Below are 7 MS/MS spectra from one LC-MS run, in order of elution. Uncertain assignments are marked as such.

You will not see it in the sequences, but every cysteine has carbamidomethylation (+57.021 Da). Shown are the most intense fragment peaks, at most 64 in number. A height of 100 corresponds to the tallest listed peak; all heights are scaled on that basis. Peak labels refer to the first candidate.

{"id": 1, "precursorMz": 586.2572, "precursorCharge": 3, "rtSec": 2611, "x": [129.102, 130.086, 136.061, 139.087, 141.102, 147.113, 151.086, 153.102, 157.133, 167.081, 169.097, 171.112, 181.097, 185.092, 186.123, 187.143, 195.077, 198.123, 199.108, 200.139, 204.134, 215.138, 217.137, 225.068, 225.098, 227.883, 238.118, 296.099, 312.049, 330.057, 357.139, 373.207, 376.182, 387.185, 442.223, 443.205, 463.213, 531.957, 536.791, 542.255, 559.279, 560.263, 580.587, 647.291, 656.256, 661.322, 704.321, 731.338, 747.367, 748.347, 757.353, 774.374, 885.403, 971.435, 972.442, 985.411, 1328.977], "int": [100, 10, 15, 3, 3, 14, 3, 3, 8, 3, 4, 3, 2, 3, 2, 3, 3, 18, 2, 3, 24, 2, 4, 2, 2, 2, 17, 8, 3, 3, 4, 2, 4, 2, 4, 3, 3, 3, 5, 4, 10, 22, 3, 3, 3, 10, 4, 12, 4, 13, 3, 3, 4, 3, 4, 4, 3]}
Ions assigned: 129.102 -> y1-H2O, 130.086 -> y1-NH3, 147.113 -> y1, 186.123 -> y2-H2O, 198.123 -> b2-H3PO4, 204.134 -> y2, 296.099 -> b2, 357.139 -> int. PSGN[+0.9840], 376.182 -> y4, 443.205 -> y9²⁺, 463.213 -> y5, 542.255 -> y6-H2O, 560.263 -> y6, 580.587 -> p-NH3³⁺, 647.291 -> y13²⁺, 661.322 -> y7, 731.338 -> y15²⁺, 748.347 -> y8, 774.374 -> b8-H3PO4, 885.403 -> y9, 972.442 -> y10
Best match: KS[+79.9663]PASSFSHSTPSGN[+0.9840]GK
Chance of being right: 0.90
Also possible: n/a
Calculated monoisotopic mass: 1755.7465 Da | Error: +1.9 ppm | Precursor neutral mass: 1755.750 Da

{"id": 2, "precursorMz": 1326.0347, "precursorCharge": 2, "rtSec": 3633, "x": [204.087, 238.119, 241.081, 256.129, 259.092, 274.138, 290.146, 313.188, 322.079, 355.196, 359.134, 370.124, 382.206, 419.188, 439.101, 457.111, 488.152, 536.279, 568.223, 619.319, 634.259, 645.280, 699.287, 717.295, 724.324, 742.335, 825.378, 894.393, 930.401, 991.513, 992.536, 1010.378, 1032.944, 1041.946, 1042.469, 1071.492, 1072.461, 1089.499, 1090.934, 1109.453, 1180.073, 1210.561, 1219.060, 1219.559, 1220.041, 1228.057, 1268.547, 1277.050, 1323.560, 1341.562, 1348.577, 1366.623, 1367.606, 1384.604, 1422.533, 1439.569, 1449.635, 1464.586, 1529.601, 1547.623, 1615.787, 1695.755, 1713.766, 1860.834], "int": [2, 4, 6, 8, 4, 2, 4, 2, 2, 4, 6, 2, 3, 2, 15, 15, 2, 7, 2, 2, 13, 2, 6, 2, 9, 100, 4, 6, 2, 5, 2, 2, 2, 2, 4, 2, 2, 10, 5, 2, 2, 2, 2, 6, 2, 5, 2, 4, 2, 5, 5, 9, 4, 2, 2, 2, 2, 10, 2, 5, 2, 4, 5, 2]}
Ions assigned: 241.081 -> int. EE-H2O, 256.129 -> b3-H2O, 259.092 -> int. EE, 274.138 -> b3, 290.146 -> y2, 313.188 -> int. PSK, 322.079 -> int. PGS[+79.9663], 355.196 -> b4-H2O, 419.188 -> y3, 568.223 -> int. PPEED, 634.259 -> b12-NH3²⁺, 645.280 -> y5, 724.324 -> y6-H2O, 742.335 -> y6, 825.378 -> y7-H3PO4, 930.401 -> y16-H3PO4²⁺, 1010.378 -> y8, 1089.499 -> b11-H3PO4, 1090.934 -> y19-H3PO4²⁺, 1109.453 -> y9, 1277.050 -> p-H3PO4²⁺, 1366.623 -> y12-H3PO4, 1464.586 -> y12, 1547.623 -> y13-H3PO4
Best match: ATTVPGS[+79.9663]PSKT[+79.9663]PEEVST[+79.9663]PPEEDR
Chance of being right: 0.85
Also possible: n/a
Calculated monoisotopic mass: 2650.0490 Da | Error: +2.2 ppm | Precursor neutral mass: 2650.055 Da

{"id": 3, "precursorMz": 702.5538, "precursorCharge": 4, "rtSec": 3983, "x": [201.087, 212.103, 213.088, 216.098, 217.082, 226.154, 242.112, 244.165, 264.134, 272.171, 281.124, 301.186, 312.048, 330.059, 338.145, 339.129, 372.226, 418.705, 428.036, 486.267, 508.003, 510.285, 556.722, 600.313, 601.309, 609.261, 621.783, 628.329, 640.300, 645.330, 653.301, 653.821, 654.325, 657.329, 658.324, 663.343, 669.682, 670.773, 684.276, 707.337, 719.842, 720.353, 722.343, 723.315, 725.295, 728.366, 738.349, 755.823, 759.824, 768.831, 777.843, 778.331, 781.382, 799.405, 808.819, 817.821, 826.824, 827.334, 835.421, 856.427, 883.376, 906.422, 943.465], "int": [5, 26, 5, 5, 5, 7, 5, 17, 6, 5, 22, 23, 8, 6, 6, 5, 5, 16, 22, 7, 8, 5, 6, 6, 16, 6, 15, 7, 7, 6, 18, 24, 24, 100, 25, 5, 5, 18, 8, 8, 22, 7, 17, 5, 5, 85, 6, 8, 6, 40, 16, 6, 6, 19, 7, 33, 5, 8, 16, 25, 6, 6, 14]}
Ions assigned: 212.103 -> int. PN, 216.098 -> int. SGA, 217.082 -> int. SE, 226.154 -> y2-H2O, 244.165 -> y2, 301.186 -> y3, 372.226 -> y4, 486.267 -> y5, 556.722 -> b10-H3PO4²⁺, 600.313 -> y6, 640.300 -> y7-NH3, 657.329 -> y7, 670.773 -> b12-H3PO4²⁺, 728.366 -> y8, 777.843 -> b14-H3PO4²⁺, 799.405 -> y9, 817.821 -> b14-H2O²⁺, 826.824 -> b14²⁺, 856.427 -> y10, 883.376 -> b16-H3PO4²⁺, 943.465 -> y11
Best match: S[+79.9663]RS[+79.9663]HTSEGAHLDITPNSGAAGNNAGPK via the M+1 peak
Chance of being right: 0.25
Also possible: S[+79.9663]RSHTS[+79.9663]EGAHLDITPNSGAAGNNAGPK via the M+1 peak [0.20]; SRS[+79.9663]HTS[+79.9663]EGAHLDITPNSGAAGNNAGPK via the M+1 peak [0.15]; S[+79.9663]RSHT[+79.9663]SEGAHLDITPNSGAAGNNAGPK via the M+1 peak [0.10]
Precursor neutral mass: 2806.186 Da (M+1 peak)

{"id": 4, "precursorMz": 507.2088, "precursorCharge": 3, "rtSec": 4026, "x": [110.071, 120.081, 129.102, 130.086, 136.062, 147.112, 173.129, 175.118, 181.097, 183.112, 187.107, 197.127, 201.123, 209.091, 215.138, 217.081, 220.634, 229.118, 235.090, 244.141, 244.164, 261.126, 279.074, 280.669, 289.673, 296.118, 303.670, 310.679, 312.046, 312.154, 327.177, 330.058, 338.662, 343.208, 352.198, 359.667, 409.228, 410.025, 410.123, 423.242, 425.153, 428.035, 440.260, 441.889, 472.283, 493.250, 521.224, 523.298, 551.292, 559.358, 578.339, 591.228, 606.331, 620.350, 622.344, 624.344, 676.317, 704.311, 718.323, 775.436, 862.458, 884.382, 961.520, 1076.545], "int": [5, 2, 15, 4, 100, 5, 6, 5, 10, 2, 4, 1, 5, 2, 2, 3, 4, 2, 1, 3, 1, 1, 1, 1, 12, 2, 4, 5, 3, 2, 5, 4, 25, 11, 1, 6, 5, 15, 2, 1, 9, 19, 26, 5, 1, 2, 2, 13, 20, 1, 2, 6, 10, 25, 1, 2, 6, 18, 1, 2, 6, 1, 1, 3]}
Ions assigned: 175.118 -> y1, 220.634 -> y4²⁺, 244.141 -> b2, 296.118 -> b5-H3PO4²⁺, 310.679 -> y6-H3PO4²⁺, 327.177 -> b3-H3PO4, 343.208 -> y3, 359.667 -> y6²⁺, 425.153 -> b3, 440.260 -> y4, 523.298 -> y5-H3PO4, 591.228 -> b5-H3PO4, 620.350 -> y6-H3PO4, 704.311 -> b6-H3PO4, 718.323 -> y6
Best match: SRT[+79.9663]PS[+79.9663]LPT[+79.9663]PPAR
Chance of being right: 0.90
Also possible: S[+79.9663]RTPS[+79.9663]LPT[+79.9663]PPAR [0.10]
Calculated monoisotopic mass: 1518.6034 Da | Error: +0.8 ppm | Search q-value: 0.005 | Precursor neutral mass: 1518.605 Da

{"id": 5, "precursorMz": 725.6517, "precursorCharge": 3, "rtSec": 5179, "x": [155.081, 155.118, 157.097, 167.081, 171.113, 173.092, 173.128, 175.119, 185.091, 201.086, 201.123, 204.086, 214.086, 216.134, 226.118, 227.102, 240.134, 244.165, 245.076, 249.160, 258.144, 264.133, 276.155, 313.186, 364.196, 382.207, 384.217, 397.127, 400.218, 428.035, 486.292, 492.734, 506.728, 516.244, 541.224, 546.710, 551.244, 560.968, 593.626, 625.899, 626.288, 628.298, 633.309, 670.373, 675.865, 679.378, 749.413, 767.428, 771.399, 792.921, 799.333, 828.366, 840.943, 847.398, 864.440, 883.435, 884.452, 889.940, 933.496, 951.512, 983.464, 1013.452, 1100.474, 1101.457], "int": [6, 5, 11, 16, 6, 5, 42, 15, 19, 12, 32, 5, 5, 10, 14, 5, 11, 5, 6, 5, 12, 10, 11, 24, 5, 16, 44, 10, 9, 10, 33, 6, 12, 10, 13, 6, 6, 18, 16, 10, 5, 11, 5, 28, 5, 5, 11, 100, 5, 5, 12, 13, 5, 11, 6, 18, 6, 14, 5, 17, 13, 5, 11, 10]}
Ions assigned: 157.097 -> int. SP-CO, 167.081 -> int. SP-H2O, 173.128 -> a2, 185.091 -> int. SP, 201.123 -> b2, 216.134 -> int. SK, 258.144 -> y2-H2O, 276.155 -> y2, 313.186 -> int. PSK, 384.217 -> y7²⁺, 400.218 -> int. SPSK, 486.292 -> y4, 551.244 -> y10-NH3²⁺, 670.373 -> y6, 679.378 -> b7-H3PO4, 749.413 -> y7-H2O, 767.428 -> y7, 933.496 -> y9-H2O, 951.512 -> y9
Best match: LSPSKS[+79.9663]PS[+79.9663]LS[+79.9663]PSPPSPLEK
Chance of being right: 0.50
Also possible: LSPS[+79.9663]KSPS[+79.9663]LS[+79.9663]PSPPSPLEK [0.10]; LSPS[+79.9663]KS[+79.9663]PSLS[+79.9663]PSPPSPLEK [0.10]; LSPSKS[+79.9663]PSLS[+79.9663]PS[+79.9663]PPSPLEK [0.05]
Precursor neutral mass: 2173.933 Da

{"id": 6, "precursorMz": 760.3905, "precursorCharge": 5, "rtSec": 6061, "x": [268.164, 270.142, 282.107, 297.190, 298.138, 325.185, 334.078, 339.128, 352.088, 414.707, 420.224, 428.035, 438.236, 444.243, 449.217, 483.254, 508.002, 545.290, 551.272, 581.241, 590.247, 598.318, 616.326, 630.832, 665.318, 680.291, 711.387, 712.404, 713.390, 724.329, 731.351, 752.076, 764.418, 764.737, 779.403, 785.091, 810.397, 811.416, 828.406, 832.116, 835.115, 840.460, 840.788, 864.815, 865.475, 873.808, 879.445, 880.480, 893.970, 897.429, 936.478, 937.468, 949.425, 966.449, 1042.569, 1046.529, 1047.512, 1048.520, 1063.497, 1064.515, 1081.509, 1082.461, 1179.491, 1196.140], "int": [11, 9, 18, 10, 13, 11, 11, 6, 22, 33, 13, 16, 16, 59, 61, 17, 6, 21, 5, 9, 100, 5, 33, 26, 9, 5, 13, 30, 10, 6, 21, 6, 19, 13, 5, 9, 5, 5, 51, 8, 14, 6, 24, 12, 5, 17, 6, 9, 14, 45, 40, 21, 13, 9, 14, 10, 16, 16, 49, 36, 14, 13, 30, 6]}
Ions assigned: 268.164 -> int. PAV, 270.142 -> int. TPA, 297.190 -> int. PAK, 298.138 -> int. PEA, 334.078 -> int. PSS[+79.9663]-H2O, 352.088 -> int. PSS[+79.9663], 414.707 -> y8²⁺, 438.236 -> int. PAPTA, 444.243 -> y4, 449.217 -> y9-H3PO4²⁺, 483.254 -> int. PAKAD, 545.290 -> y5, 581.241 -> y11-H2O²⁺, 590.247 -> y11²⁺, 598.318 -> y6-H2O, 616.326 -> y6, 712.404 -> b7, 731.351 -> y7, 810.397 -> y8-H2O, 828.406 -> y8, 840.460 -> b25³⁺, 840.788 -> b25³⁺ isotope, 880.480 -> b9, 897.429 -> y9-H3PO4, 1081.509 -> y11-H3PO4, 1179.491 -> y11
Best match: KTPAKADPALLNNHSNLKPAPTAPAVPSS[+79.9663]PDATPEAK via the M+1 peak
Chance of being right: 0.75
Also possible: n/a
Precursor neutral mass: 3796.916 Da (M+1 peak)

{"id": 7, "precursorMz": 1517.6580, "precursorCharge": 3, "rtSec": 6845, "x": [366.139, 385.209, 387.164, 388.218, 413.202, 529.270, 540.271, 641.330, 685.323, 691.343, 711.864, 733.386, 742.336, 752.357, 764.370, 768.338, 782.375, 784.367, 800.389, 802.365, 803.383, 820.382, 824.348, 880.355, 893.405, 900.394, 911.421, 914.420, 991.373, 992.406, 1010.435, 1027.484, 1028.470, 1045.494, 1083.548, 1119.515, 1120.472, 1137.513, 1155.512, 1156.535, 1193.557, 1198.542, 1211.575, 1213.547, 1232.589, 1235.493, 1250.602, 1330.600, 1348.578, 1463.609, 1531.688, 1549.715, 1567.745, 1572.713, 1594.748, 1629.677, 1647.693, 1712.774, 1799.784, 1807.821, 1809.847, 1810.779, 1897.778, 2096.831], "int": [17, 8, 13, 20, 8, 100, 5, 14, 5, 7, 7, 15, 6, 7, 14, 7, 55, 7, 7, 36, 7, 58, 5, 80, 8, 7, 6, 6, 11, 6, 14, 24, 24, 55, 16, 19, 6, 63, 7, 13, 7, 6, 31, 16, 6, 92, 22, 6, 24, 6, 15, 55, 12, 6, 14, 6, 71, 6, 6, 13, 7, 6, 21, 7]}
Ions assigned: 387.164 -> b3-H2O, 413.202 -> int. PSDL, 529.270 -> y4, 685.323 -> y6-H3PO4, 691.343 -> b6, 782.375 -> y7-H3PO4, 802.365 -> b7-H2O, 820.382 -> b7, 824.348 -> y14²⁺, 880.355 -> y7, 900.394 -> b8-NH3, 911.421 -> y8-H3PO4, 991.373 -> y8-H2O, 1027.484 -> b9-H2O, 1028.470 -> b9-NH3, 1045.494 -> b9, 1120.472 -> b20²⁺, 1137.513 -> y10-H3PO4, 1211.575 -> b11-H3PO4, 1235.493 -> y10, 1250.602 -> y11-H3PO4, 1348.578 -> y11, 1463.609 -> y12, 1549.715 -> y14-H3PO4, 1572.713 -> y28²⁺, 1629.677 -> y14-H2O, 1647.693 -> y14, 1712.774 -> y15-H3PO4, 1799.784 -> y16-H3PO4, 1810.779 -> y15, 1897.778 -> y16
Best match: EFQTGKEPQPS[+79.9663]PPAQETGYSTLAQSYPSDLPEEPSS[+79.9663]PQER via the M+1 peak
Chance of being right: 0.65
Also possible: EFQTGKEPQPS[+79.9663]PPAQETGYSTLAQSYPSDLPEEPS[+79.9663]SPQER via the M+1 peak [0.15]
Precursor neutral mass: 4549.952 Da (M+1 peak)

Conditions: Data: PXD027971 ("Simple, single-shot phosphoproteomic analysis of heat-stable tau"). Species listed for the study: Macaca mulatta and Rattus norvegicus. The sample: material: dorsolateral prefrontal cortex; time: 28.6 years of age; age group: aged; extract: heat-stable fraction, TiO2 phosphopeptide enrichment. Proteins were digested with trypsin. For these measurements the instrument was Q Exactive.